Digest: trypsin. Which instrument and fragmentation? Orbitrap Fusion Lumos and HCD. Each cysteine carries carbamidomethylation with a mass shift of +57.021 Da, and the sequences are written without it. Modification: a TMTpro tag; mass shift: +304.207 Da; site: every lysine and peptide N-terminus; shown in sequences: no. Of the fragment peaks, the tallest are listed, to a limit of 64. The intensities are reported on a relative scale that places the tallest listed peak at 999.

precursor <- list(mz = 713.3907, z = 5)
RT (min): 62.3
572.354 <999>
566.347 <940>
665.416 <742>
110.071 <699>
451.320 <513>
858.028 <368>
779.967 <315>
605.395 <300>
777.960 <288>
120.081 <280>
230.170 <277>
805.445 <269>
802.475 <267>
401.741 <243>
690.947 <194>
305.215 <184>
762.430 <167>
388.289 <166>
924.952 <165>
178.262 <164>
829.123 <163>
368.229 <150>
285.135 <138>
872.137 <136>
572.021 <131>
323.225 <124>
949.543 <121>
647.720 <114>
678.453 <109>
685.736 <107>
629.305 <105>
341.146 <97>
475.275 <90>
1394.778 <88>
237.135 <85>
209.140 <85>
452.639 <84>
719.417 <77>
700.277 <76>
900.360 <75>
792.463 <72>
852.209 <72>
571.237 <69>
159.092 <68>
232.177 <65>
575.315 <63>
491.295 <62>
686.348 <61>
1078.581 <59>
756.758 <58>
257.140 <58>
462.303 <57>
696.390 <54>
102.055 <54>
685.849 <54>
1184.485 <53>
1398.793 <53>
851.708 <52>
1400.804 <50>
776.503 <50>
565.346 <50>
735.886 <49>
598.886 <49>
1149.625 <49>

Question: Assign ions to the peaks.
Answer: 451.32: y1, 566.35: y2, 665.42: y3, 802.48: y4, 401.74: y4 2+, 949.54: y5, 475.28: y5 2+, 1078.58: y6, 1149.63: y7, 575.32: y7 2+, 924.95: y13 2+, 491.30: b1, 462.30: b2 2+, 678.45: b3 2+, 452.64: b3 3+, 858.03: b6 2+, 572.35: b6 3+, 647.72: b8 3+, 685.74: b9 3+, 719.42: b10 3+, 762.43: b11 3+, 805.45: b12 3+, 829.12: b13 3+, 872.14: b14 3+, 209.14: int(HV-CO), 237.14: int(HV), 257.14: int(FH-CO), 285.14: int(FH), 341.15: int(PEN), 571.24: int(PENTE), 700.28: int(PENTEE), 792.46: int(KPFD), 102.06: immonium E, 110.07: immonium H, 120.08: immonium F, 159.09: immonium W, 305.22: tag ion

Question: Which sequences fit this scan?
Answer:
1. WKKPFDPENTEEAEFHVDK | confident

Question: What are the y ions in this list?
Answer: y1, y2, y3, y4, y5, y6, y7 and y13.